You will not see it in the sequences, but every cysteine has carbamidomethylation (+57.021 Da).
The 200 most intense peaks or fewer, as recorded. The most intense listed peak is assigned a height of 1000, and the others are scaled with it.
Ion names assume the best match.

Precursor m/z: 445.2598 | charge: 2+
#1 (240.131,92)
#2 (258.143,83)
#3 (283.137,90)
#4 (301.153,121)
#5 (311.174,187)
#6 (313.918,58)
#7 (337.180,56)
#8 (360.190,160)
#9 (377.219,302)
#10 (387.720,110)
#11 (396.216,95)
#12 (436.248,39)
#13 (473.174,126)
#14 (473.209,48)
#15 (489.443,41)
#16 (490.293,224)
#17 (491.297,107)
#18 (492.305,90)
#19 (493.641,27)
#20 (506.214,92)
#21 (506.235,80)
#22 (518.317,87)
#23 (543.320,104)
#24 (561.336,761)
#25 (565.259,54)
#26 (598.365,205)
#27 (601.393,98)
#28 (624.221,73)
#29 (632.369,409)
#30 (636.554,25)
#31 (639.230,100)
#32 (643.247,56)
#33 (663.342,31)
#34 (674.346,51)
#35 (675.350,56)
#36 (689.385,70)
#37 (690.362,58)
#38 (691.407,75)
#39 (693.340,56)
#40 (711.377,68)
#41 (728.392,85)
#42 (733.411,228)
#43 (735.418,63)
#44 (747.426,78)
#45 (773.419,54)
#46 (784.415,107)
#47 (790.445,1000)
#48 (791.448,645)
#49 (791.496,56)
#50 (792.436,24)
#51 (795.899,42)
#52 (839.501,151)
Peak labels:
* 377.219 = y3 +TTR
* 490.293 = y4 +I
* 561.336 = y5 +A
* 632.369 = y6 +A
* 733.411 = y7 +T
* 790.445 = y8 +G
* 258.143 = b3 +VGT
* 360.190 = y3-NH3
* 543.320 = y5-H2O
* 773.419 = y8-NH3
* 240.131 = b3-H2O
* 311.174 = b4-H2O
* 436.248 = prec-H2O++
* 491.297 = y4 M+1
* 791.448 = y8 M+1
Match: VGTAAITTR (prob. 0.99)
Molecular formula: C37H68N12O13
Calculated mass: 888.5029 Da
Mass error: +2.4 ppm
Bond coverage: 6 of 8
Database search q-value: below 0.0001
From protein: Serine hydroxymethyltransferase (glyA, A5FEF4)
Position in protein: 370-378
Measured neutral mass: 888.505 Da
Residues whose order the peaks leave open: T7-R9

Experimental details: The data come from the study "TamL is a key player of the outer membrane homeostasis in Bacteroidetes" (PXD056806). Material from Flavobacterium johnsoniae was analysed. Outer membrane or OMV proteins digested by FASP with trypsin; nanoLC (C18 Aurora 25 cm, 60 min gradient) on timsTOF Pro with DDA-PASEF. Conditions of this sample: medium: CYE medium. Proteolysis: trypsin. Acquisition was done on timsTOF Pro.